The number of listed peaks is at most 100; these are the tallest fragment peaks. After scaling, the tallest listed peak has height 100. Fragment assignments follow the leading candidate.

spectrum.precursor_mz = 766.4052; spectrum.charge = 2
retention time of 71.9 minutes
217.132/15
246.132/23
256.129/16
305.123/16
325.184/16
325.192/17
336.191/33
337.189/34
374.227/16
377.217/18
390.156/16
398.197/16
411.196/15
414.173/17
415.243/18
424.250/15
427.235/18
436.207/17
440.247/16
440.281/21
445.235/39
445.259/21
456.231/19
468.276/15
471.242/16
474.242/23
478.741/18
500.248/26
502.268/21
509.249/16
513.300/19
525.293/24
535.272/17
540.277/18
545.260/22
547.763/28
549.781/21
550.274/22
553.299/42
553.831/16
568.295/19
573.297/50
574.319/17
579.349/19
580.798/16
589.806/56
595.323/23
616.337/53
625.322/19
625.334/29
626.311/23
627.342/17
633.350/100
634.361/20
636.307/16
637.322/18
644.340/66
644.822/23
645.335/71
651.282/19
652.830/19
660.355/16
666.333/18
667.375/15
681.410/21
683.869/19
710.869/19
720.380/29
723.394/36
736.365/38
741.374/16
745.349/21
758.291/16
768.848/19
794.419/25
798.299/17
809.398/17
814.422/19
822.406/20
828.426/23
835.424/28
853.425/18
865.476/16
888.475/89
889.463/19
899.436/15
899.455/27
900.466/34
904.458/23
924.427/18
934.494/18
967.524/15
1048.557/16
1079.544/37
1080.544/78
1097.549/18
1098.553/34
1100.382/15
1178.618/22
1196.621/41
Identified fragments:
  336.191 y3
  633.350 y6
  720.380 y7
  888.475 y9
  445.235 b4
  502.268 b5
  573.297 b6
  644.340 b7
  741.374 b8
  899.455 b10
  1097.549 b12
  1196.621 b13
  427.235 b4-H2O
  723.394 b8-H2O
  794.419 b9-H2O
  1079.544 b12-H2O
  1178.618 b13-H2O
  217.132 a2
  616.337 a7
  468.276 int. PTVLG
Possible sequences:
* MIVTGAAPASPTVLGF, highly likely, 90%
Intensity explained: 30%
Backbone bonds with an ion: 9 of 15
Precursor neutral mass: 1530.796 Da
Residues the ladder does not order: M1-T4, P11-T12, L14-F16

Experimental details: Sample conditions: organism: Macaca fascicularis; material: sperm. The enzyme used for digestion was trypsin. Spectrometer: timsTOF Pro.